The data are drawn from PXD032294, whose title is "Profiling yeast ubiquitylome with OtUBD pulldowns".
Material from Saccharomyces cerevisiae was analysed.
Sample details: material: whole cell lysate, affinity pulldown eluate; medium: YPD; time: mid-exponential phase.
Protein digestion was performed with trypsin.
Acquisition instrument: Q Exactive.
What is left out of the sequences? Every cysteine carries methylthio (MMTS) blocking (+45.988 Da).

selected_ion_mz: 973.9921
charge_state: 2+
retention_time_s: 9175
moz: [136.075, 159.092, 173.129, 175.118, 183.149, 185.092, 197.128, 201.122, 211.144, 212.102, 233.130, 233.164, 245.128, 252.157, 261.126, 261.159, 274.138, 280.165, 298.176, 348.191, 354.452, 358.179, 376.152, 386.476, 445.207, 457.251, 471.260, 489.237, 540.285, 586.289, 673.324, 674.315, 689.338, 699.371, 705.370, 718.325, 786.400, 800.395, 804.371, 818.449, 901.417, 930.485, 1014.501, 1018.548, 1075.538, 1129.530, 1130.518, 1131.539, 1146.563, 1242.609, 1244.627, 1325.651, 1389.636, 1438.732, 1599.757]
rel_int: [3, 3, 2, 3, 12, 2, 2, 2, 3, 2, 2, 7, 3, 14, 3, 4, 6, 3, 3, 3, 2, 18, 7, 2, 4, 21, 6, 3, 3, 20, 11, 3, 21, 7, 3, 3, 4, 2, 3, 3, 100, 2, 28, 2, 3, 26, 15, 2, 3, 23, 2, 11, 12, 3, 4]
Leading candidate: FISPIM(ox)LDIPDTMPNAR - very strong, 99%
Modifications: oxidation on M6
Elemental formula: C86H139N21O26S2
Explained intensity: 80%
Bonds covered: 11 of 16
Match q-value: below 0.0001
Protein: Vacuolar protein sorting-associated protein 9 (VPS9, P54787)
Measured neutral mass: 1945.970 Da
Order taken from the database: F1-I2, P4-I5, T12-M13, P14-A16
Peak identities: [(173.129, "internal IS-CO"), (175.118, "y1"), (183.149, "internal PI-CO"), (185.092, "internal SP"), (201.122, "internal IS"), (211.144, "internal PI"), (212.102, "internal PN"), (233.130, "internal IM(ox)-CO"), (233.164, "a2"), (261.126, "internal IM(ox)"), (261.159, "b2"), (280.165, "internal ISP-H2O"), (298.176, "internal ISP"), (348.191, "b3"), (358.179, "internal PIM(ox)"), (376.152, "internal M(ox)LD"), (445.207, "internal SPIM(ox)"), (457.251, "y4"), (471.260, "internal PIM(ox)L"), (489.237, "internal IM(ox)LD"), (586.289, "internal PIM(ox)LD"), (689.338, "y6"), (699.371, "internal PIM(ox)LDI"), (800.395, "y14^2+"), (804.371, "y7"), (818.449, "b7"), (901.417, "y8"), (1014.501, "y9"), (1129.530, "y10"), (1242.609, "y11"), (1325.651, "y12-CH4SO"), (1389.636, "y12"), (1438.732, "y13-CH4SO")]